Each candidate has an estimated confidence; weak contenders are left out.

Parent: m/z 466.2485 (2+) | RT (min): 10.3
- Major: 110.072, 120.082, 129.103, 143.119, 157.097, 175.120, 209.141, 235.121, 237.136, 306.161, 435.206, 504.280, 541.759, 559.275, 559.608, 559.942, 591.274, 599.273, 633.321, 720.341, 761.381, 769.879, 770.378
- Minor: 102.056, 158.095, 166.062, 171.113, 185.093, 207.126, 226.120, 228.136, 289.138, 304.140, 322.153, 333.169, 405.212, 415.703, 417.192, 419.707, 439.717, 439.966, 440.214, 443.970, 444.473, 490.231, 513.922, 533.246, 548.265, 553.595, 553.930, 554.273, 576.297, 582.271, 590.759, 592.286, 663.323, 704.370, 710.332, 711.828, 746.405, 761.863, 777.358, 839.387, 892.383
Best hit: AVGLTDEAR [99%]
Bond coverage: 5 of 8
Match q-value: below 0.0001
Protein: Pyrophosphate--fructose 6-phosphate 1-phosphotransferase (pfp, A0A8S0XD31)
Position in protein: 328-336
Precursor neutral mass: 930.482 Da
Order not shown by the fragments: A1-V2, D6-A8
Fragment assignments:
- imm E, 102.056
- a2, 143.119
- y1-NH3, 158.095
- b2, 171.113
- y1, 175.120
- b3, 228.136
- y4, 490.231
- y5, 591.274
- y6, 704.370
- y7, 761.381
Probably co-isolated: SPHVNKDSREQFEMR, charge 4, m/z 465.73; its peaks: b2 185.093, y2 306.161, b3 322.153, y3 435.206, y4 582.271, y5 710.332

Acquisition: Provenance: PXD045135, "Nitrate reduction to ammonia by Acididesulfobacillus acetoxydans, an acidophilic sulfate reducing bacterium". The analysed material came from Acididesulfobacillus acetoxydans. Cells sonicated, proteins reduced, alkylated, captured by protein aggregation capture, trypsin digested, C8 cleanup; nanoLC EASY-nLC1000 C18 50 min gradient, Orbitrap Exploris 480 DDA, MaxQuant LFQ. Sample details: strain: DSM 29876; material: cells; medium: anoxic basal medium with glycerol and yeast extract; time: mid-exponential phase; treatment: nitrate as electron acceptor (20 mM nitrate). Protein digestion was performed with trypsin. Fragmentation: HCD; instrument: Orbitrap Exploris 480.